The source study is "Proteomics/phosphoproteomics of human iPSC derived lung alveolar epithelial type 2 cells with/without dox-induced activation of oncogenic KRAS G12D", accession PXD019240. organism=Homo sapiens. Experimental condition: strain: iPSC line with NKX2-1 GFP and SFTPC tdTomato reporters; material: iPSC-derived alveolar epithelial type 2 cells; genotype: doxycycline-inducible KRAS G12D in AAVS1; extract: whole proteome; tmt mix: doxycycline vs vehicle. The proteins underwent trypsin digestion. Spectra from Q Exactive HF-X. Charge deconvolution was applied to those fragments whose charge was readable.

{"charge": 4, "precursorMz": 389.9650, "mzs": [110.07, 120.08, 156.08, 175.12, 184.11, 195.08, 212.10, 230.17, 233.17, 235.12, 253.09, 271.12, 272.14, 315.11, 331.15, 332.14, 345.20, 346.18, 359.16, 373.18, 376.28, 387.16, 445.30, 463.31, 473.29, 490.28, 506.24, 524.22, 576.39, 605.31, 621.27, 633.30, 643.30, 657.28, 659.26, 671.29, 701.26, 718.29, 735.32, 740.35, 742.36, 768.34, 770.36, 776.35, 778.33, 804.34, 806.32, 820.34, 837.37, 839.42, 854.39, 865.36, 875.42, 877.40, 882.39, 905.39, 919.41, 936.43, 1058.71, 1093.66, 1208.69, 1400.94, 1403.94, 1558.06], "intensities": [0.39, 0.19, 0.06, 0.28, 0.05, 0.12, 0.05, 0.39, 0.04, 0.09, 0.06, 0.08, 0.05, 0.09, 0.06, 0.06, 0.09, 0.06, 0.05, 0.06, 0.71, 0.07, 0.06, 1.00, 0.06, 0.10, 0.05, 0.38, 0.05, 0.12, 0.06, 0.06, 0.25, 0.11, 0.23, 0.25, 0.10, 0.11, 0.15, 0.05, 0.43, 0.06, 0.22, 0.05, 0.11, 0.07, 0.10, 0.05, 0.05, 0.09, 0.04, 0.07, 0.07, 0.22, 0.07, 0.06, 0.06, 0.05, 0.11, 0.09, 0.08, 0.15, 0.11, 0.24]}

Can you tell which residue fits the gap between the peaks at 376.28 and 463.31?
Observed 87.03, residue mass 87.03, matched to serine (S).

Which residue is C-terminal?
K, that is, lysine.

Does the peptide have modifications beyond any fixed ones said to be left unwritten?
Yes, it bears a TMT 6/10/11-plex tag on the N-terminus, carbamidomethylation on C4 and a TMT 6/10/11-plex tag on K9.

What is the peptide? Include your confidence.
(tmt)-EEAC(cam)YVLSK(tmt) - 95%

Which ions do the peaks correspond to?
cleaved tag = 230.17, y1 = 376.28, y2-H2O = 445.30, y2 = 463.31, y3 = 576.39, a5 = 854.39, b5 = 882.39

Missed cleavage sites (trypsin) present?
Count: 0.